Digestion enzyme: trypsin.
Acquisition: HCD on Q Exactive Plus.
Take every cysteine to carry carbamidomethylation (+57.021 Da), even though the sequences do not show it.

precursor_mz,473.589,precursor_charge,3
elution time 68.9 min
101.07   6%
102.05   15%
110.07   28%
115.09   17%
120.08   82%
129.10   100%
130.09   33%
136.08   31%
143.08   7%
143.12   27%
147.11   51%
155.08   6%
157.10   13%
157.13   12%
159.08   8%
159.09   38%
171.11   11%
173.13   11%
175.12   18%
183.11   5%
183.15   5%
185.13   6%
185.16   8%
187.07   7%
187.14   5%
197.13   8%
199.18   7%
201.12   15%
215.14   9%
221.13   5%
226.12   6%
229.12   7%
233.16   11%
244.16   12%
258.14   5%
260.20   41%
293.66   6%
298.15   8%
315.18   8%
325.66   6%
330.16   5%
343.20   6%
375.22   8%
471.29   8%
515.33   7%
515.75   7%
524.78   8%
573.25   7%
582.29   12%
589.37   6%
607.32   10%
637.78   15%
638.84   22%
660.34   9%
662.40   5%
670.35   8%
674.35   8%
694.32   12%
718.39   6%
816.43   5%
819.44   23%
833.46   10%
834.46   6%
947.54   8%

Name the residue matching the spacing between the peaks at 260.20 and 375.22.
Here the gap is 115.02, a match for asparagine (N) with deamidation with its residue mass of 115.03.

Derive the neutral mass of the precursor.
Computed: 1417.745 Da. Method: (m/z − 1.00728) × 3.

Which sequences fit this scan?
  VGEWKTETIN[+0.9840]LK, 99%

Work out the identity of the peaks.
- 102.05: imm(E)
- 129.10: a2
- 130.09: y1-NH3
- 147.11: y1
- 157.10: b2
- 159.09: imm(W)
- 258.14: a3
- 260.20: y2
- 330.16: internal TIN[+0.9840]
- 375.22: y3
- 660.34: y11++
- 718.39: y6
- 819.44: y7
- 947.54: y8

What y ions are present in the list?
y1, y2, y3, y6, y7, y8 and y11.

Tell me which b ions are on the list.
b2.

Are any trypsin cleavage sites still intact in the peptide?
1 in total, after K5.

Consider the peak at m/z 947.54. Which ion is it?
The peak at m/z 947.54 belongs to y8, i.e. the last 8 residues (KTETINLK), charge 1+.